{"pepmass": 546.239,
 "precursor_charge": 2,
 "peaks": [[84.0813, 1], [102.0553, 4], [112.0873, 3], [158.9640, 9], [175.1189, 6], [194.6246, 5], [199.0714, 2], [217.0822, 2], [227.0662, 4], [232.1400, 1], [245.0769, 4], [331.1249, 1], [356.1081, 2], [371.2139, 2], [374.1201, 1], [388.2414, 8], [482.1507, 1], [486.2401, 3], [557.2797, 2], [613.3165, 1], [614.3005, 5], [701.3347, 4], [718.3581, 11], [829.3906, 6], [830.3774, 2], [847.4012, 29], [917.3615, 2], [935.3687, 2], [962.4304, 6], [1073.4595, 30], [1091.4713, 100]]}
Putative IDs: {"EDESGADGRR": "99%"}
Mods: none
Chemical formula: C40H66N16O20
Calculated monoisotopic mass: 1090.4639 Da
Bonds covered: 5 of 9
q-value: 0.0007
From protein: Putative Surface associated S-layer protein (NCAV_0187, A0A2K5AP30)
Location: 980-989
Taxon: Candidatus Nitrosocaldus
Specificity: one end was not made by the enzyme
Stretches of unproven order: S4-D7, G8-R9
Peak annotations:
mz,ion
175.1189,y1
388.2414,y3
718.3581,y7
847.4012,y8
962.4304,y9
245.0769,b2
374.1201,b3
917.3615,b9
371.2139,y3-NH3
486.2401,y4-NH3
557.2797,y5-NH3
613.3165,y6-H2O
614.3005,y6-NH3
701.3347,y7-NH3
829.3906,y8-H2O
830.3774,y8-NH3
227.0662,b2-H2O
356.1081,b3-H2O
102.0553,a1
217.0822,a2
1091.4713,p
331.1249,internal-SGAD
112.0873,immonium R-NH3

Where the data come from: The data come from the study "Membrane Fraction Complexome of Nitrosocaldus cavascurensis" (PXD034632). Sample from Candidatus Nitrosocaldus cavascurensis. Recorded for this sample: material: cell membrane fraction; medium: freshwater medium with 1 mM ammonium chloride and 1 mM pyruvate; setting: bioreactor batch culture at 68 °C, pH 7.0; extract: n-dodecyl-beta-D-maltoside solubilized membrane proteins, blue-native PAGE gel bands. Protease: trypsin. The data come from Q Exactive HF. Processing: isotope clusters collapsed and converted to charge 1; other peaks left as measured.